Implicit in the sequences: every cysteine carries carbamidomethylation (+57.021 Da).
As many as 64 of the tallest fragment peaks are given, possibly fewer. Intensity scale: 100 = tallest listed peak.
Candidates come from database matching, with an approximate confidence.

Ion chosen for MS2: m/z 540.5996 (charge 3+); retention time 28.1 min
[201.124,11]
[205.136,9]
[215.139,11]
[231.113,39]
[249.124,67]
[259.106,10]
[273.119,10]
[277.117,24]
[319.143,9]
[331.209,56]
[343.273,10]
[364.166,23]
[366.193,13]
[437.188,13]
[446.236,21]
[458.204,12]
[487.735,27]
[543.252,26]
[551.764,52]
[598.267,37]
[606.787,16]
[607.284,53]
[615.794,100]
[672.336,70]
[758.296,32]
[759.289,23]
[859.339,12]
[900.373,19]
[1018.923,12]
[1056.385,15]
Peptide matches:
1. EFIQQNEERDGVR, 99%
Explained intensity: 64%
Bond coverage: 7 of 12
Precursor neutral mass: 1618.777 Da
Explained peaks:
a_2 249.124
b_2-18 259.106
b_2 277.117
y_3 331.209
y_6^2+ 366.193
y_4 446.236
y_8^2+ 487.735
y_9-17^2+ 543.252
y_9^2+ 551.764
y_10-18^2+ 606.787
y_10-17^2+ 607.284
y_10^2+ 615.794
y_11^2+ 672.336

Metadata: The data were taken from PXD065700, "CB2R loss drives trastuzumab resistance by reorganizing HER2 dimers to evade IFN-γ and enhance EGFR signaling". This sample is of Homo sapiens origin. Conditions of this sample: strain: HEK293T; material: cells; genotype: HER2 and HA-CB2R overexpression. Digested with trypsin. Instrument: Q Exactive; fragmentation: HCD.